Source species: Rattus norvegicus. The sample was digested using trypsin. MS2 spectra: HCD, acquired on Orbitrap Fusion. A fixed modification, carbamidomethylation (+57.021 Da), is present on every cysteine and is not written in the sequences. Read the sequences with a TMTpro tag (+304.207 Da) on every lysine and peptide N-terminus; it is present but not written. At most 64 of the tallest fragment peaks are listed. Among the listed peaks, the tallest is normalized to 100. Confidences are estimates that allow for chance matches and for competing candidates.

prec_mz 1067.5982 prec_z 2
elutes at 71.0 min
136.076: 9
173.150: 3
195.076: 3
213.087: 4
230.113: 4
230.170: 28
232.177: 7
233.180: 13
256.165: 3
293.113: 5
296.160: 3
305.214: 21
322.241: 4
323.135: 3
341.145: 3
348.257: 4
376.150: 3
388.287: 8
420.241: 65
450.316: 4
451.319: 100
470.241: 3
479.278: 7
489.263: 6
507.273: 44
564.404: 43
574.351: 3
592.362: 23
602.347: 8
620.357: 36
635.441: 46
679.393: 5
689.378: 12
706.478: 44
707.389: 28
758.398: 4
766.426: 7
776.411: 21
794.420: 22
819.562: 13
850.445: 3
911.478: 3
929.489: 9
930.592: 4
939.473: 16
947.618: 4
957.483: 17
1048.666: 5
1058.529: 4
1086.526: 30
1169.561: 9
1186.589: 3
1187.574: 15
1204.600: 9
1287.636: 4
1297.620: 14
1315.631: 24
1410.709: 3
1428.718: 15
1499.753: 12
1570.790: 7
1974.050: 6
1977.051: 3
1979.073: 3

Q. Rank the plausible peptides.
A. DSISSYETQIAALK (confidence 0.99)

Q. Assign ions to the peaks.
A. 451.319 y1 | 564.404 y2 | 635.441 y3 | 706.478 y4 | 819.562 y5 | 947.618 y6 | 1048.666 y7 | 420.241 b1 | 507.273 b2 | 620.357 b3 | 707.389 b4 | 794.420 b5 | 957.483 b6 | 1086.526 b7 | 1187.574 b8 | 1315.631 b9 | 1428.718 b10 | 1499.753 b11 | 1570.790 b12 | 930.592 y6-NH3 | 489.263 b2-H2O | 602.347 b3-H2O | 689.378 b4-H2O | 776.411 b5-H2O | 939.473 b6-H2O | 1169.561 b8-H2O | 1297.620 b9-H2O | 1410.709 b10-H2O | 479.278 a2 | 592.362 a3 | 679.393 a4 | 766.426 a5 | 929.489 a6 | 1058.529 a7 | 1287.636 a9 | 230.113 int TQ | 256.165 int IAA | 293.113 int YE | 136.076 imm. Y | 305.214 tag ion